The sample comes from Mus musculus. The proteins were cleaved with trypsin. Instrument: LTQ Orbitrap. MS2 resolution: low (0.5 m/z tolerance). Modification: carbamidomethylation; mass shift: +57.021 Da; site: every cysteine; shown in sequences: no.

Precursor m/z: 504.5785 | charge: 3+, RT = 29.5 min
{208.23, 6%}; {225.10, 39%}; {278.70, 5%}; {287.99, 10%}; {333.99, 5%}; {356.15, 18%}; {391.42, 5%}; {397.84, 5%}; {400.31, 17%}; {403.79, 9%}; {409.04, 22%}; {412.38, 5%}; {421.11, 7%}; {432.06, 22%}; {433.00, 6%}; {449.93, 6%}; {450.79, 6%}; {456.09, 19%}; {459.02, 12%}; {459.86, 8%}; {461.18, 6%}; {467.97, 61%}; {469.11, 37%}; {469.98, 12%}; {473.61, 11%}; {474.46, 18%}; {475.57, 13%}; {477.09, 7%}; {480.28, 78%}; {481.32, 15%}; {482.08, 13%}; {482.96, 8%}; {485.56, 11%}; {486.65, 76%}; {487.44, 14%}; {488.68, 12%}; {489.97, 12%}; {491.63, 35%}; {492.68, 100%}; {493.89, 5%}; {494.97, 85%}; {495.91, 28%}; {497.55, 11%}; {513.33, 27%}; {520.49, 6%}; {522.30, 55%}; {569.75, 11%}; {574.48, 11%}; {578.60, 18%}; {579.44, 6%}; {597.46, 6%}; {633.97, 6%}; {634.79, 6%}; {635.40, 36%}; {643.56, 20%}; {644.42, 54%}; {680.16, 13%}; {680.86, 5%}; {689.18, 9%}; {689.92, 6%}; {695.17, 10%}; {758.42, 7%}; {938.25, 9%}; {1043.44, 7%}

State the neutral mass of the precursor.
Take the m/z, subtract 1.00728, multiply what remains by 3, and you get 1510.714 Da.

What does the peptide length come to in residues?
12 residues in total.

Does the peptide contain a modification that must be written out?
Yes. Mods: a heavy SILAC label on K12.

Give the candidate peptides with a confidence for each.
SHMIPENEFHHK(+6.02) (0.99)

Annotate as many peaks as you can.
522.30 y8++; 644.42 y10++; 225.10 b2+; 513.33 y8-H2O++; 409.04 y6++ or y3-H2O+; 578.60 y9++; 356.15 b3+; 400.31 y6-H2O++; 680.16 b11++; 574.48 y4+; 569.75 y9-H2O++; 473.61 y7++; 287.99 y4++; 695.17 b6+; 938.25 b8+; 1043.44 y8+

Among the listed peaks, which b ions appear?
b2, b3, b6, b8 and b11.

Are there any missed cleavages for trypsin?
Zero missed sites.